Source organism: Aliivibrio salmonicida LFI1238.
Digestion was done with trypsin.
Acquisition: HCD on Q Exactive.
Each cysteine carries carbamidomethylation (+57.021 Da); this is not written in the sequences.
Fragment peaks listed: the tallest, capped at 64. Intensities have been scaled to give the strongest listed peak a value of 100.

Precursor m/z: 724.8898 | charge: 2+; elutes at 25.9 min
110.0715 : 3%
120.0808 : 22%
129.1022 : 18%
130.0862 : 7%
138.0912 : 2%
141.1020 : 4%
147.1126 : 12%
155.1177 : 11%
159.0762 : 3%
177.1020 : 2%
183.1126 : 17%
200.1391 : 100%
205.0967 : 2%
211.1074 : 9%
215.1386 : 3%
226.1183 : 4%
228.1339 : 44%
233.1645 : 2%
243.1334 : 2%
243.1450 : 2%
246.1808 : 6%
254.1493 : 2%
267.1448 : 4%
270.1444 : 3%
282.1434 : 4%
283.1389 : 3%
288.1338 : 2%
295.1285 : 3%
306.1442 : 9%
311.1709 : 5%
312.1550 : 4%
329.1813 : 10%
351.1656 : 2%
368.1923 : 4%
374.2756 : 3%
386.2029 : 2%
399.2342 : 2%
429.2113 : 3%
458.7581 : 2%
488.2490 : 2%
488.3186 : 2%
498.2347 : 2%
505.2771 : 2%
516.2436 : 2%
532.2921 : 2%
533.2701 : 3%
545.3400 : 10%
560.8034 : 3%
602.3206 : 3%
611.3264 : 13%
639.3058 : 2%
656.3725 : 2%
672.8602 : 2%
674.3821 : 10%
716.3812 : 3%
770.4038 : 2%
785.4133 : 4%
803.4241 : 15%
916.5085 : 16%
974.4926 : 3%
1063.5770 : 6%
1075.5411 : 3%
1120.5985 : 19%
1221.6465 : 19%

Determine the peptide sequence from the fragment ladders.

Precursor m/z 724.8898, charge 2+, neutral mass 1447.765 Da.

From a start of water plus a proton (19.018), the y ions read from the C-terminal end:
y1 147.1126: +128.0948 = K
y2 246.1808: +99.0682 = V
y3 374.2756: +128.0948 = K
y4 488.3186: +114.0430 = N
y5 545.3400: +57.0214 = G
y6 674.3821: +129.0421 = E
y7 803.4241: +129.0420 = E
y8 916.5085: +113.0844 = L/I
y9 1063.5770: +147.0685 = F
y10 1120.5985: +57.0215 = G
y11 1221.6465: +101.0480 = T
Remainder from the last y ion to MH+: 227.13 = a gap (could be A + R, or L/I + N, or Q + V, in either order)

From the N-terminus, the b series, with one proton (1.007) as its origin:
b2 228.1339: +227.1266 = a gap (could be A + R, or L/I + N, or Q + V, in either order)
b3 329.1813: +101.0474 = T
b4 386.2029: +57.0216 = G
b5 533.2701: +147.0672 = F

Combined: (227.1266 Da)TGFLEEGNKVK. These steps give only the mass of each gap. Any L could be I.

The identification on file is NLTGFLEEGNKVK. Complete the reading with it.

NL accounts for the 227.1266 gap (calc. 227.127).
Calculated mass 1447.767 Da; observed 1447.765 Da.

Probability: 99%
Identified fragments: 147.1126 y1 | 246.1808 y2 | 374.2756 y3 | 488.3186 y4 | 545.3400 y5 | 674.3821 y6 | 803.4241 y7 | 916.5085 y8 | 458.7581 y8++ | 1063.5770 y9 | 532.2921 y9++ | 1120.5985 y10 | 560.8034 y10++ | 1221.6465 y11 | 611.3264 y11++ | 228.1339 b2 | 329.1813 b3 | 386.2029 b4 | 533.2701 b5 | 129.1022 y1-H2O | 130.0862 y1-NH3 | 656.3725 y6-H2O | 785.4133 y7-H2O | 602.3206 y11-H2O++ | 211.1074 b2-NH3 | 311.1709 b3-H2O | 312.1550 b3-NH3 | 368.1923 b4-H2O | 516.2436 b5-NH3 | 200.1391 a2 | 505.2771 a5 | 716.3812 precursor-NH3++ | 159.0762 internal TG | 177.1020 internal GF-CO | 205.0967 internal GF | 215.1386 internal LT | 243.1334 internal LE | 243.1450 internal NK | 288.1338 internal TGF-H2O | 306.1442 internal TGF | 399.2342 internal GNKV | 429.2113 internal EGNK | 120.0808 imm F